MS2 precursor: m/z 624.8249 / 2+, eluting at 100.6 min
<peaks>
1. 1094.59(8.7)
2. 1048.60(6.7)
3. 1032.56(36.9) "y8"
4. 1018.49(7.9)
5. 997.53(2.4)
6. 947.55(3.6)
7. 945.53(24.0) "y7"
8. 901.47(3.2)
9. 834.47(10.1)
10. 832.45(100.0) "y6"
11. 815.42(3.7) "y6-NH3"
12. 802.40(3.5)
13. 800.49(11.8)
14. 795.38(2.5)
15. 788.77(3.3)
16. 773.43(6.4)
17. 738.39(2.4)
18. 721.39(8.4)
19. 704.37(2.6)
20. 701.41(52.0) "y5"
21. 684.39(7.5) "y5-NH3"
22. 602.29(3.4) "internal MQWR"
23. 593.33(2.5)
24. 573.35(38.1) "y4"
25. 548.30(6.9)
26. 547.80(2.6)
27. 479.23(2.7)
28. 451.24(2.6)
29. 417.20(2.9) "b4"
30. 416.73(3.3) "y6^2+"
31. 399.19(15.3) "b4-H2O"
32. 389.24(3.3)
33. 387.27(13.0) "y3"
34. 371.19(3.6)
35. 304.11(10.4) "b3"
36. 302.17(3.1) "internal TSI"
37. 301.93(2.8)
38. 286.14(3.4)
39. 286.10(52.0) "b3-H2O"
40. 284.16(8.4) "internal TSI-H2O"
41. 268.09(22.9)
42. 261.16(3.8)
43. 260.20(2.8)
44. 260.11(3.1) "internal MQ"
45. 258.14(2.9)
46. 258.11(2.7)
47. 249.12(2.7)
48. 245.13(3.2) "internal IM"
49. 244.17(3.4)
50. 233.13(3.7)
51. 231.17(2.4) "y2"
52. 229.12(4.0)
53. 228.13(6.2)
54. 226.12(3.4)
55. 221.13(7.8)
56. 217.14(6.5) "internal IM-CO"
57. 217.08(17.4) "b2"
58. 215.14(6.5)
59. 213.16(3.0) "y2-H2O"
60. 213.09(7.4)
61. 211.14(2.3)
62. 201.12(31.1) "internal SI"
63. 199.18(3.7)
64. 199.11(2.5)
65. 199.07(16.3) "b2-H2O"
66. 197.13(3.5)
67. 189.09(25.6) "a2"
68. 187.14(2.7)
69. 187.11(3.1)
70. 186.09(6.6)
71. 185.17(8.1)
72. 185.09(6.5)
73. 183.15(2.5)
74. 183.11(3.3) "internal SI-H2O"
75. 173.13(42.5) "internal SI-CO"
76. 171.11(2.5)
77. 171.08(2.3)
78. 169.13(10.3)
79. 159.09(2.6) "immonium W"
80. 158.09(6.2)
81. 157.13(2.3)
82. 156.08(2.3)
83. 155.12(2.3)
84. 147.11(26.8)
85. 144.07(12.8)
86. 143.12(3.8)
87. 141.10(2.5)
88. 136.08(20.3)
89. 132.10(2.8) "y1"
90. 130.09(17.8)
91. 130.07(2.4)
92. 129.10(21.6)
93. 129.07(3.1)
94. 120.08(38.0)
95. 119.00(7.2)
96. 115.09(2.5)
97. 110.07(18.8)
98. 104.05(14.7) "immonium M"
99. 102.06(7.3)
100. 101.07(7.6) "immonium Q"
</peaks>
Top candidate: DTSIMQWRVI
Confidence in the match: very high
Mods: none
Elemental formula: C55H89N15O16S
Theoretical neutral mass: 1247.6332 Da
Error: +1.6 ppm
Share of listed intensity explained: 55%
Bond coverage: 8 of 9
Protein match: Echinoderm microtubule-associated protein-like 1 (Eml1, Q05BC3)
Organism: Mus musculus
Measured neutral mass: 1247.635 Da

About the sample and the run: Species of origin: Mus musculus. Label-free total protein approach proteomics comparing young (1 month) and aged (22 month) mouse brains. Hippocampus, frontal cortex and cerebellum from five animals per age group were analysed to assess age-related changes in energy metabolism and neurotransmission proteins. The sample: strain: C57BL/10J; extract: SDS lysate, MED FASP LysC and trypsin digest. Protein cleavage by trypsin. Instrument and fragmentation method: Q Exactive HF, HCD.